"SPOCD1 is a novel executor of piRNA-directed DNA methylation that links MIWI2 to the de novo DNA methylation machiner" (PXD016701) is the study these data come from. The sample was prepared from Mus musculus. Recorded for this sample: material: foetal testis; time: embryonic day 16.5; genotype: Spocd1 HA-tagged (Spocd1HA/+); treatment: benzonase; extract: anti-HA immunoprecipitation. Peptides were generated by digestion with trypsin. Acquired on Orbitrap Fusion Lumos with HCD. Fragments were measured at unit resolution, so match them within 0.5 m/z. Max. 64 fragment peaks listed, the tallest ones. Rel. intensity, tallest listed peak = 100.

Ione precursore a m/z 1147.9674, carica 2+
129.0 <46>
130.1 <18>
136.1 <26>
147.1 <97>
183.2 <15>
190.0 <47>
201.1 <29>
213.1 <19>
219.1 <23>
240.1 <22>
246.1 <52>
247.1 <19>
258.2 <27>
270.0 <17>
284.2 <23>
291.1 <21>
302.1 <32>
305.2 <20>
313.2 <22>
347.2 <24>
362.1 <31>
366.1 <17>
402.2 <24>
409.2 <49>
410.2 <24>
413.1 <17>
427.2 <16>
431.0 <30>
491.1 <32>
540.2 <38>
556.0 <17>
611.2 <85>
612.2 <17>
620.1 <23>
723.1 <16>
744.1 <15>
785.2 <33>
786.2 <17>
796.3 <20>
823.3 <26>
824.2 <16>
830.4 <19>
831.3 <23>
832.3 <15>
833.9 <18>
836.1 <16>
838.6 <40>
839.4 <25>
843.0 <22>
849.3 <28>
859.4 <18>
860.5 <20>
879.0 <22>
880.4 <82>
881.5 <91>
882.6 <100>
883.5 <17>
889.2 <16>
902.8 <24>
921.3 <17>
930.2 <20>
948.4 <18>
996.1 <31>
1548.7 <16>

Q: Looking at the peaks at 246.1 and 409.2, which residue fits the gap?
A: Here the gap is 163.1, a match for tyrosine (Y) with its residue mass of 163.1.

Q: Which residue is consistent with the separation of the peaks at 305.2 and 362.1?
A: The residue matching the gap of 56.9 is glycine (G), residue mass 57.0.

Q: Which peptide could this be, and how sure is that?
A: (ac)-M(ox)DGEEKTYGGC(cam)EGPDAMYVK
Match confidence: confident, 99%

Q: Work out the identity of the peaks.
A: [(129.0, "y1-H2O+"), (136.1, "immonium Y"), (147.1, "y1+"), (190.0, "b1+"), (246.1, "y2+"), (305.2, "b2+"), (362.1, "b3+"), (409.2, "y3+"), (491.1, "b4+"), (540.2, "y4+"), (611.2, "y5+"), (612.2, "y5+ isotope"), (620.1, "b5+"), (785.2, "b14++"), (823.3, "y7+"), (824.2, "y7+ isotope"), (831.3, "b7-H2O+"), (838.6, "y15++"), (849.3, "b7+"), (880.4, "y8+"), (902.8, "y16++"), (996.1, "y18++")]